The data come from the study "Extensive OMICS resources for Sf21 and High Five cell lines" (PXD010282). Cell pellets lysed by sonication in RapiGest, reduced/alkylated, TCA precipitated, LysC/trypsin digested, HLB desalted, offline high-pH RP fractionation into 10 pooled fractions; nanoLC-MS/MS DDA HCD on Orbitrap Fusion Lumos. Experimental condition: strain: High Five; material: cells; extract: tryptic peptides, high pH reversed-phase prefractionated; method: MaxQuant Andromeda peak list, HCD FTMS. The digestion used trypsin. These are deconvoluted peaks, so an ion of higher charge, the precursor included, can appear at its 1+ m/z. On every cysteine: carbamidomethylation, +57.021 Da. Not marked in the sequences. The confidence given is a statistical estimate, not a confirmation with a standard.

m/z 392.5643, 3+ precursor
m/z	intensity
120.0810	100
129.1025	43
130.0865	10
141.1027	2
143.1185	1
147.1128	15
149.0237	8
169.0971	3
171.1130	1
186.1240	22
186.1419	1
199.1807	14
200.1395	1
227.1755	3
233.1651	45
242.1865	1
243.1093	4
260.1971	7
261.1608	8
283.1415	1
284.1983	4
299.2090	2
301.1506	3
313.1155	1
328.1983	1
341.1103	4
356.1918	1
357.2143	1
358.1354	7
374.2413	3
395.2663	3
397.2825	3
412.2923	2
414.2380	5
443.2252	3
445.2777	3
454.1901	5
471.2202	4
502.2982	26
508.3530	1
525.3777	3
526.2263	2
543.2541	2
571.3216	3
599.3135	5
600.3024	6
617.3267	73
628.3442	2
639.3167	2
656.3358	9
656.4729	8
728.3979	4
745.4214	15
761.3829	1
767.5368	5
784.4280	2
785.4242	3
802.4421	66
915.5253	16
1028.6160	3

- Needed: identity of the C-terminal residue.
  K = lysine.

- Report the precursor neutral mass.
  1174.671 Da, calculated as (m/z − 1.00728) × 3.

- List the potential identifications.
  #1 FLIGKN(+0.98)GANIK (99%)

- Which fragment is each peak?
  147.1128 = y1, 260.1971 = y2, 445.2777 = y4, 502.2982 = y5, 617.3267 = y6, 745.4214 = y7, 915.5253 = y9, 1028.6160 = y10, 261.1608 = b2, 374.2413 = b3, 802.4421 = b8, 129.1025 = y1-H2O, 130.0865 = y1-NH3, 242.1865 = y2-H2O, 357.2143 = y3-NH3, 600.3024 = y6-NH3, 728.3979 = y7-NH3, 785.4242 = b8-NH3, 233.1651 = a2, 143.1185 = int. IG-CO, 171.1130 = int. IG, 186.1240 = int. GK, 199.1807 = int. LI-CO, 227.1755 = int. LI, 243.1093 = int. GAN, 284.1983 = int. LIG, 299.2090 = int. IGK, 301.1506 = int. GKN(+0.98), 356.1918 = int. GANI, 358.1354 = int. N(+0.98)GAN, 412.2923 = int. LIGK, 414.2380 = int. IGKN(+0.98), 120.0810 = Imm-F

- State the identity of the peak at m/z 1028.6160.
  The annotation at m/z 1028.6160 is y10, which stands for the last 10 residues (LIGKNGANIK), charge 1+.